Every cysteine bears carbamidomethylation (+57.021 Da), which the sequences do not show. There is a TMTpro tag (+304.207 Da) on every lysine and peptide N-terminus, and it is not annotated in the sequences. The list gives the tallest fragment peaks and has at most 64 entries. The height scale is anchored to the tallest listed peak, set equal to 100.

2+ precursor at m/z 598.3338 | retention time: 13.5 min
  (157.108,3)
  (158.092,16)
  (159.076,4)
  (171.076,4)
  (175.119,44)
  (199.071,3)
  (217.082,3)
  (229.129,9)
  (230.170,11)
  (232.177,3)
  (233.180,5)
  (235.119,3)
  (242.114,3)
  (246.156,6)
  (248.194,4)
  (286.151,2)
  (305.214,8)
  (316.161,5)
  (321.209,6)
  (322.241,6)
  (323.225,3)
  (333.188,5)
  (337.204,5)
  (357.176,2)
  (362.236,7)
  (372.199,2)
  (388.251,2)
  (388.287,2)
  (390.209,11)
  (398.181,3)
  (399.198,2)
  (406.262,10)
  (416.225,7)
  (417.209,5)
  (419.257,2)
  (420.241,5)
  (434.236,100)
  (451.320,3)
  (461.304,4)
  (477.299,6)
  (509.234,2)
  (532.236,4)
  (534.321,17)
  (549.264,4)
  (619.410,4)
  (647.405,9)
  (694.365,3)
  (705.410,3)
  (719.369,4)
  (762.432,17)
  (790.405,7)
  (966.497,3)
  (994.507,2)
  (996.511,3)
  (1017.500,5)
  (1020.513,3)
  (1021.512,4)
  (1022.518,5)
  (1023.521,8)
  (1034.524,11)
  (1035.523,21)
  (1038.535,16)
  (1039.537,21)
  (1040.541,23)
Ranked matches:
* TAGLDTSAR | 0.99
Monoisotopic mass: 1194.6529 Da; Mass error: +0.1 ppm; Bonds covered: 8 of 8; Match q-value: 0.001; Protein match: Contactin-2 (Cntn2, P22063); Location: 868-876; Protein's organism: Rattus norvegicus; Order not fixed by the main ion series: none
What each peak is: 175.119 -> y1, 246.156 -> y2, 333.188 -> y3, 434.236 -> y4, 549.264 -> y5, 719.369 -> y7, 790.405 -> y8, 406.262 -> b1, 477.299 -> b2, 534.321 -> b3, 647.405 -> b4, 762.432 -> b5, 157.108 -> y1-H2O, 158.092 -> y1-NH3, 229.129 -> y2-NH3, 316.161 -> y3-NH3, 416.225 -> y4-H2O, 417.209 -> y4-NH3, 532.236 -> y5-NH3, 619.410 -> a4, 159.076 -> internal SA, 199.071 -> internal DT-H2O, 217.082 -> internal DT, 357.176 -> internal AGLD, 305.214 -> whole tag

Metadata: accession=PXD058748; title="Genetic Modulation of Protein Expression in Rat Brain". Taxonomy: Rattus norvegicus. Experimental condition: material: whole brain. Protease used: trypsin. MS/MS on Orbitrap Fusion, fragmentation by HCD.